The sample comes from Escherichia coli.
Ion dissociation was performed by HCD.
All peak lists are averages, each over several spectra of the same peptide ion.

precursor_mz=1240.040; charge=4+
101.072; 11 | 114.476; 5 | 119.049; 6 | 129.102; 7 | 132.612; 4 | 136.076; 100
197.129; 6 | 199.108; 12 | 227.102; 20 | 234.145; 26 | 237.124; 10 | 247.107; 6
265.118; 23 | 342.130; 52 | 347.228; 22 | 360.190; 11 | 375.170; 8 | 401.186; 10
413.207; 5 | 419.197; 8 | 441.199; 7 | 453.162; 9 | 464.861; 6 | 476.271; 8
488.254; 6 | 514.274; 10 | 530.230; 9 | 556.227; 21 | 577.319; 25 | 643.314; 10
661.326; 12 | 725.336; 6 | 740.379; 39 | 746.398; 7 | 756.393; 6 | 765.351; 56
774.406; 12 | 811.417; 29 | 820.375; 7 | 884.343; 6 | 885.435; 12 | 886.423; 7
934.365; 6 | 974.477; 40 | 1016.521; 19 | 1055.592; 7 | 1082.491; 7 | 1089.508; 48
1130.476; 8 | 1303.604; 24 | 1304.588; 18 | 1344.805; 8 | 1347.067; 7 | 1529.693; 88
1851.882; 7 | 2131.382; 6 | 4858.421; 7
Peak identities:
y_2 234.15
y_3 347.23
y_4 476.27
y_5 577.32
y_6 740.38
y_7 811.42
y_8 974.48
y_9 1089.51
y_11 1303.60
y_13 1529.69
y_13^2 765.35
b_4 419.20
b_6 661.33
b_7 774.41
b_9 1016.52
y_1-H2O 129.10
y_14-H2O^2 820.38
b_4-H2O 401.19
b_5-H2O 514.27
b_6-H2O 643.31
b_7-H2O 756.39
b_8-H2O 885.44
internal-PE-CO 199.11
internal-PE 227.10
internal-YT-CO 237.12
internal-YT-H2O 247.11
internal-YT 265.12
internal-PED 342.13
internal-PEDV 441.20
internal-PEDVD 556.23
immonium Q 101.07
immonium Y 136.08
b_8-H2O iso1 886.42
y_11 iso1 1304.59
Assignment: IGM(+15.99)TLEIELGC(+57.02)TGGEEDGVDN(+0.98)SHM(+15.99)DASALYTQPEDVDYAYTELSK
Conf.: 90%
Chemical formula: C208H318N50O84S3; Source protein: Fructose-bisphosphate aldolase class 2 (fbaA, P0AB71); Residues: 168-212; Protein's organism: Escherichia coli; Order taken from the database: I1-T4, L5-E6, E8-L9, G10-Q32, P33-E34, D35-V36, S44-K45